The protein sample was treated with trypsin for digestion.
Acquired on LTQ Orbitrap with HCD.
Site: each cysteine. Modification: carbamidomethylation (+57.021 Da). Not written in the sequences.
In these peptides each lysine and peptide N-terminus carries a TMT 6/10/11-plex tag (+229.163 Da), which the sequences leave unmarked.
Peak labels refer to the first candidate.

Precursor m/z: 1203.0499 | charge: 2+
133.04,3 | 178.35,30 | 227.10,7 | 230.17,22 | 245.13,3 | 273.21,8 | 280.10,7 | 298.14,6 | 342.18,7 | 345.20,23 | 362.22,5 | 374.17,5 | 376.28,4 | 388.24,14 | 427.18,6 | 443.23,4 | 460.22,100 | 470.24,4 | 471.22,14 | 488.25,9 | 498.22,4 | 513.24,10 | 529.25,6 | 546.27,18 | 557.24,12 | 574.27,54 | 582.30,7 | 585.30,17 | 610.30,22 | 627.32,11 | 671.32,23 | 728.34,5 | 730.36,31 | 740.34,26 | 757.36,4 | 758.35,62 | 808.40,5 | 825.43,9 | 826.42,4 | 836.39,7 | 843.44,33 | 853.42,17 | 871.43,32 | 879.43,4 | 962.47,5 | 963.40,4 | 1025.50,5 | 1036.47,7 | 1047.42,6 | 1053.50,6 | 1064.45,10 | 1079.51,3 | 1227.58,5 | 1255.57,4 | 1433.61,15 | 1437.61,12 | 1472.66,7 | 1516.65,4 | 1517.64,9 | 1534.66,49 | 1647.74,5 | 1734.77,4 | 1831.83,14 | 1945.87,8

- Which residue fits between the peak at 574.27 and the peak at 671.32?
  Here the gap is 97.05, a match for proline (P) with its residue mass of 97.05.

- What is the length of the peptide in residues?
  It has 19 residues.

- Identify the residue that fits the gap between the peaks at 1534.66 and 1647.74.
  Between the peaks lies a gap of 113.08, matching leucine or isoleucine (L/I), for which the residue mass is 113.08.

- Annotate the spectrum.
  imm. C(cam) (133.04); PE internal (227.10); tag ion (230.17); PF internal (245.13); y2 (280.10); PEA internal (298.14); PPF internal (342.18); b1 (345.20); PFE internal (374.17); PEAE internal (427.18); b2 (460.22); PPFE internal (471.22); PEAEA internal (498.22); a3 (546.27); b3-17 (557.24); b3 (574.27); PPFER internal (627.32); b4 (671.32); a5 (730.36); b5-18 (740.34); b5 (758.35); a6 (843.44); b6-18 (853.42); b6 (871.43); b15(2+) (962.47); y9-17 (1047.42); y9 (1064.45); y12 (1437.61); y13-18 (1516.65); y13-17 (1517.64); y13 (1534.66); y14 (1647.74); y15 (1734.77); y16 (1831.83); y17 (1945.87)

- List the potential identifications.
  DDNPSLPPFERPEAEAMCT
Reliability: 99%

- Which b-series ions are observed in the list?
  b1, b2, b3, b4, b5, b6 and b15.